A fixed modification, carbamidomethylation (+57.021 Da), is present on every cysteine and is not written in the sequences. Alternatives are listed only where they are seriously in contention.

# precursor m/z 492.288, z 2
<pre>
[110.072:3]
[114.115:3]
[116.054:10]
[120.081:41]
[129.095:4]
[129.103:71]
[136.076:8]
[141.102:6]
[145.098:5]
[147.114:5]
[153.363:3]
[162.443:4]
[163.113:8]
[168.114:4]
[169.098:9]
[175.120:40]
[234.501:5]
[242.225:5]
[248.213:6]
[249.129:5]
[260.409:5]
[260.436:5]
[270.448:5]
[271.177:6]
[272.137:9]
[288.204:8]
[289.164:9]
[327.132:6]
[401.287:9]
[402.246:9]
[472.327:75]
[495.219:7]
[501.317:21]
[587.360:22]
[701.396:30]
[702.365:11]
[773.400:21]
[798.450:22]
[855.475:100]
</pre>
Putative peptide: KGPNDALLR
Certainty: high, 99%
Other possibilities: none found
Calculated mass: 982.5560 Da
Bond coverage: 8 of 8
Protein match: TNF receptor-associated factor 2 (TRAF2, Q12933)
Measured neutral mass: 982.561 Da
Marked peaks:
ion	m/z
y1+	175.120
y2+	288.204
y3+	401.287
y4+	472.327
y5+	587.360
y6+	701.396
y7+	798.450
y8+	855.475
y2-NH3+	271.177
b2-H2O+	168.114
b2-NH3+	169.098
b5-NH3+	495.219
int. PND	327.132

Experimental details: Source organism: Homo sapiens. Tandem mass spectra were obtained by HCD.